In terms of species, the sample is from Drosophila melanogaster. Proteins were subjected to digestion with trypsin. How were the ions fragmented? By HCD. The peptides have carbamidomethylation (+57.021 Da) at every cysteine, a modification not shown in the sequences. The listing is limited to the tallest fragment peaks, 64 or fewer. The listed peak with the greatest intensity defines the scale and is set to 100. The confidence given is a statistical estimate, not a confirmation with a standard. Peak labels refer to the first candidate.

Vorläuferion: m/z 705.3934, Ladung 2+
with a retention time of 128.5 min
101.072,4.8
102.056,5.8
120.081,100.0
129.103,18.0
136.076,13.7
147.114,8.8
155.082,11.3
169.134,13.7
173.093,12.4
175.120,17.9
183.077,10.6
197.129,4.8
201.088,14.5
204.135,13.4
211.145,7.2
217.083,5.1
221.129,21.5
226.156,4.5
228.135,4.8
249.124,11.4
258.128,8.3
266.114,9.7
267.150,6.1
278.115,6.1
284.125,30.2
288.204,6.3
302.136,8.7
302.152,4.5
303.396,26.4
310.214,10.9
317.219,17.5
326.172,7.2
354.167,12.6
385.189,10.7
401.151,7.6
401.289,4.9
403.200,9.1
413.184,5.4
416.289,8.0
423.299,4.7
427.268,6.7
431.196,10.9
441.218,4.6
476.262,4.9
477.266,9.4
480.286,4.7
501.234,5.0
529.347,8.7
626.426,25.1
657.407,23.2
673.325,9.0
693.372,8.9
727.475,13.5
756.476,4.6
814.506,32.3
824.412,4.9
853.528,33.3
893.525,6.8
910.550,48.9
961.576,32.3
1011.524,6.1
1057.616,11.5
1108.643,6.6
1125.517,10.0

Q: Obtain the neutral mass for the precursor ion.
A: 1408.772 Da = 2 × (m/z − 1.00728).

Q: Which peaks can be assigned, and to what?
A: a1 (102.056) | F immonium (120.081) | y1-H2O (129.103) | y1 (147.114) | a2 (173.093) | b2-H2O (183.077) | b2 (201.088) | y2 (204.135) | int. PL (211.145) | int. TF-CO (221.129) | int. TF (249.124) | b3-H2O (284.125) | b3 (302.136) | int. PLV (310.214) | y3 (317.219) | y4 (416.289) | int. PLVL (423.299) | b4-H2O (431.196) | y6 (626.426) | y7 (727.475) | y8 (814.506) | y9 (961.576) | y10 (1108.643)

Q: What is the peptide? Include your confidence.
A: EATFFSTPLVLGK (confidence 99%)

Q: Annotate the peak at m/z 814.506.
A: For m/z 814.506, the assignment is y8: the last 8 residues (STPLVLGK), charge 1+.

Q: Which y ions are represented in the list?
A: y1, y2, y3, y4, y6, y7, y8, y9 and y10.

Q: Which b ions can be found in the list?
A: b2 and b3.

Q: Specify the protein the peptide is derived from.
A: Malate dehydrogenase, mitochondrial (Mdh2, Q9VEB1), residues 284 to 296.